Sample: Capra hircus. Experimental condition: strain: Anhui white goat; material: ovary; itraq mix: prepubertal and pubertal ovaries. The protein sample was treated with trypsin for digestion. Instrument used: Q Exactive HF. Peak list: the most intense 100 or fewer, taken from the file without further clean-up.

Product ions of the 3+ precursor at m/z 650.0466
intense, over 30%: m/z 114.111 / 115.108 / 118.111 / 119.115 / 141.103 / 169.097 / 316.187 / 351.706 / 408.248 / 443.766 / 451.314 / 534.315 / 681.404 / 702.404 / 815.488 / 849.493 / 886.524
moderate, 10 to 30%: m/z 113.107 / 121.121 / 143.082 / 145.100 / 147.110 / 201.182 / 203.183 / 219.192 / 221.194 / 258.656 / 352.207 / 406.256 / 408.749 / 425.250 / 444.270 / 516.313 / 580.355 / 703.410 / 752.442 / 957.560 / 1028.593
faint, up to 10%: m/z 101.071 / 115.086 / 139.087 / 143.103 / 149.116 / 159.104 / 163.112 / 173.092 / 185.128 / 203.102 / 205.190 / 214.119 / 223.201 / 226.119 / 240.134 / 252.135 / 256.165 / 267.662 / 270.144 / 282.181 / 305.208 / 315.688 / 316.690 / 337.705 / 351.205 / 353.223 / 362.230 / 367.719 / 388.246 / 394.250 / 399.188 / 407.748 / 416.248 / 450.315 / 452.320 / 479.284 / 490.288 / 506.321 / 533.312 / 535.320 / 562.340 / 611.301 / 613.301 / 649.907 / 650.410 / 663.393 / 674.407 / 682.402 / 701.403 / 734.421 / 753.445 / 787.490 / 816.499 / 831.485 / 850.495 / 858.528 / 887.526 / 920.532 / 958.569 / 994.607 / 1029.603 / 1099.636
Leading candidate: (itraq8)-TQPALAAAAPATEK(itraq8)
ID confidence: 0.99
Other contenders: none
Modified residues: an iTRAQ 8-plex tag on the N-terminus and an iTRAQ 8-plex tag on K14
Molecular formula: C72[13C]14H146N22[15N]2O26
Share of listed intensity explained: 62%
Bonds covered: 12 of 13
Species: Capra hircus
Neutral mass: 1947.118 Da
Stretches of unproven order: P3-A4
Fragment assignments:
| m/z | ion |
|---|---|
| 101.071 | Imm-Q |
| 113.107 | reporter ion |
| 114.111 | reporter ion |
| 115.086 | int AA-CO |
| 115.108 | reporter ion |
| 118.111 | reporter ion |
| 119.115 | reporter ion |
| 121.121 | reporter ion |
| 141.103 | int PA-CO |
| 143.082 | int AA |
| 169.097 | int PA |
| 173.092 | int AT |
| 185.128 | int AL |
| 214.119 | int AAA |
| 226.119 | int QP |
| 240.134 | int AAP |
| 256.165 | int ALA |
| 270.144 | int PAT |
| 282.181 | int PAL |
| 305.208 | whole tag |
| 367.719 | y4-H2O++ |
| 399.188 | int PATE |
| 406.256 | b1 |
| 416.248 | y5-H2O++ |
| 425.250 | y5++ |
| 451.314 | y1 |
| 452.320 | y1 13C |
| 506.321 | a2 |
| 534.315 | b2 |
| 535.320 | b2 13C |
| 580.355 | y2 |
| 663.393 | y3-H2O |
| 674.407 | a4 |
| 681.404 | y3 |
| 682.402 | y3 13C |
| 702.404 | b4 |
| 703.410 | b4 13C |
| 752.442 | y4 |
| 753.445 | y4 13C |
| 787.490 | a5 |
| 815.488 | b5 |
| 831.485 | y5-H2O |
| 849.493 | y5 |
| 850.495 | y5 13C |
| 858.528 | a6 |
| 886.524 | b6 |
| 887.526 | b6 13C |
| 920.532 | y6 |
| 957.560 | b7 |
| 958.569 | b7 13C |
| 1028.593 | b8 |
| 1029.603 | b8 13C |
| 1099.636 | b9 |